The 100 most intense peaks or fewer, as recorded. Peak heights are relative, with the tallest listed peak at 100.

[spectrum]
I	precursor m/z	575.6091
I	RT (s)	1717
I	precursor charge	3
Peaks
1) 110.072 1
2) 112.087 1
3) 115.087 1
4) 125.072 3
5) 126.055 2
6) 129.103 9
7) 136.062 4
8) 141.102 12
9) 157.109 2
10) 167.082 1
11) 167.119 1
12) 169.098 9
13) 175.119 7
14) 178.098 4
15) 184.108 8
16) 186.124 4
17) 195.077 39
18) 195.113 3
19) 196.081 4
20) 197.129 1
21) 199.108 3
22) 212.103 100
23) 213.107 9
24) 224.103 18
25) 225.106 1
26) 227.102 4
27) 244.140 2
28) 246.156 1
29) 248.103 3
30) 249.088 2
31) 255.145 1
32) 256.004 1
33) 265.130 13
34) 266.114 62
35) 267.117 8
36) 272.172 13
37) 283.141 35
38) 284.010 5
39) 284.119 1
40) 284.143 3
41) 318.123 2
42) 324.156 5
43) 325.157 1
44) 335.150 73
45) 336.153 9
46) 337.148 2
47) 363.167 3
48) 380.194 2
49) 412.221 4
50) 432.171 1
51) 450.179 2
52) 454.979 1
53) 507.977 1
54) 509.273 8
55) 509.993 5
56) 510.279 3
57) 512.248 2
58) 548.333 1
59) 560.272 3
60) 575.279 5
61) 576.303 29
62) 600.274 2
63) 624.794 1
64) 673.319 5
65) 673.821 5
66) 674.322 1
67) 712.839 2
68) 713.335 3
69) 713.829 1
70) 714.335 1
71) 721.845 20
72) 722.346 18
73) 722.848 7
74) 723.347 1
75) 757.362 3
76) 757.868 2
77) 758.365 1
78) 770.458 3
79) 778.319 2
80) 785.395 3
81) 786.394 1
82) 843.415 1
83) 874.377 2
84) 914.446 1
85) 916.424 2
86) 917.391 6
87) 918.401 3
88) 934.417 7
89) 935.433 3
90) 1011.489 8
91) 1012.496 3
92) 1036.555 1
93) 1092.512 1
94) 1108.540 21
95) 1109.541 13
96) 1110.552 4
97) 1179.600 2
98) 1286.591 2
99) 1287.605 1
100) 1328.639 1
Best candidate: NPAPPEGKPSSGRDC(+57.02)R (prob. 99%)
PTMs: carbamidomethylation on C15; Precursor mass error: -0.3 ppm; Explained intensity: 73%; Bond coverage: 9 of 15; Observed mass: 1723.805 Da; Order not shown by the fragments: N1-P2, E6-K8, P9-G12
Assignments: 212.103 [b2] | 335.150 [y2] | 266.114 [b3-NH3] | 195.077 [b2-NH3] | 283.141 [b3] | 721.845 [y13++] | 722.346 [y13++ iso1] | 265.130 [b3-H2O] | 141.102 [int. PA-CO] | 169.098 [int. PA] | 213.107 [b2 iso1] | 336.153 [y2 iso1] | 267.117 [b3-NH3 iso1] | 184.108 [a2] | 509.273 [int. PPEGK] | 175.119 [y1] | 722.848 [y13++ iso2] | 934.417 [y8] | 917.391 [y8-NH3] | 673.821 [y12++ iso1] | 673.319 [y12++] | 324.156 [int. PPE] | 196.081 [b2-NH3 iso1] | 412.221 [int. PEGK] | 227.102 [int. PE] | 186.124 [int. GK] | 195.113 [int. PP] | 199.108 [int. PE-CO] | 713.335 [y13-NH3++] | 284.143 [b3 iso1] | 363.167 [b4-NH3] | 510.279 [int. PPEGK iso1] | 918.401 [y8-NH3 iso1] | 757.362 [y14++] | 560.272 [b12++] | 450.179 [y3] | 380.194 [b4] | 712.839 [y13-H2O++] | 157.109 [y1-H2O] | 757.868 [y14++ iso1] | 318.123 [y2-NH3] | 600.274 [int. PSSGRD] | 112.087 [imm. R-NH3] | 325.157 [int. PPE iso1] | 167.119 [int. PP-CO] | 624.794 [y11++] | 255.145 [a3] | 723.347 [y13++ iso3] | 674.322 [y12++ iso2] | 432.171 [y3-H2O] | 758.365 [y14++ iso2]

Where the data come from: The analysed material came from Homo sapiens. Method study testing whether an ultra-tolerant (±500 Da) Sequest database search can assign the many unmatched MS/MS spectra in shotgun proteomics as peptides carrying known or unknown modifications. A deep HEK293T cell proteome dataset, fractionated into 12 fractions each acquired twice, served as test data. The protease here was trypsin. The peptide ions were fragmented by HCD.